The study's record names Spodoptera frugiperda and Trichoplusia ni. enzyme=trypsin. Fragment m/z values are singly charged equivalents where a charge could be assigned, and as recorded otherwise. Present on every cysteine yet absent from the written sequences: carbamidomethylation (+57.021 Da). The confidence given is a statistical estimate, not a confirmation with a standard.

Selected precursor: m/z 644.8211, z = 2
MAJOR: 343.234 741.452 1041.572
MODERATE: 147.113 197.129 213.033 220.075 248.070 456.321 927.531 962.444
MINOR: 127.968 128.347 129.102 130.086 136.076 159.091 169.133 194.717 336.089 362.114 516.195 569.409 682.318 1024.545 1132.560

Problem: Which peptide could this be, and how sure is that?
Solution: SCNWGDLLPVK [99%]

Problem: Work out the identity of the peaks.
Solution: 129.102 (y1-H2O+), 130.086 (y1-NH3+), 147.113 (y1+), 159.091 (imm W), 169.133 (int PV-CO), 197.129 (int PV), 220.075 (a2+), 248.070 (b2+), 343.234 (y3+), 362.114 (b3+), 456.321 (y4+), 569.409 (y5+), 741.452 (y7+), 927.531 (y8+), 1024.545 (y9-NH3+), 1041.572 (y9+)

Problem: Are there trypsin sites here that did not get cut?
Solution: None present.